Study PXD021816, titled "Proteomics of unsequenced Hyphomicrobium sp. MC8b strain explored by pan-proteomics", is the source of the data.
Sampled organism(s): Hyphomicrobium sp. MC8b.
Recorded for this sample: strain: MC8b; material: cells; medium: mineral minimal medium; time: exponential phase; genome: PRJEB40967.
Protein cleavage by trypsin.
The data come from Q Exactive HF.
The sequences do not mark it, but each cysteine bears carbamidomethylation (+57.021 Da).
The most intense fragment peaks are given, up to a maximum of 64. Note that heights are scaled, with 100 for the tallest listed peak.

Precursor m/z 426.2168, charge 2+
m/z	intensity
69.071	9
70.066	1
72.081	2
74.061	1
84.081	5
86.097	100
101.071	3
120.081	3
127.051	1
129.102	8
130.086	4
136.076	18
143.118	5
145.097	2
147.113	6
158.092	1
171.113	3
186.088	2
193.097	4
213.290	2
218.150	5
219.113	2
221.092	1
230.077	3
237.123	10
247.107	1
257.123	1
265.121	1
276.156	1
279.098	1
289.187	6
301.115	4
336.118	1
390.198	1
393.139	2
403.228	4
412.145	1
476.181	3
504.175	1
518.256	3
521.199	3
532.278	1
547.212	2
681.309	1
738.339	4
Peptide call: IGYDNAAK (99%)
Molecular formula: C37H58N10O13 | Calculated mass: 850.4185 Da | Mass error: +0.7 ppm | Intensity explained: 79% | Bonds covered: 7 of 7 | Neutral mass: 850.419 Da
Identified fragments:
84.081 Imm-K-NH3
86.097 Imm-L/I
129.102 y1-H2O
130.086 y1-NH3
136.076 Imm-Y
143.118 a2
147.113 y1
158.092 int. NA-CO
171.113 b2
186.088 int. NA
193.097 int. GY-CO
218.150 y2
221.092 int. GY
230.077 int. DN
257.123 int. NAA
279.098 int. YD
289.187 y3
301.115 int. DNA
336.118 int. GYD
393.139 int. YDN
403.228 y4
518.256 y5
738.339 y7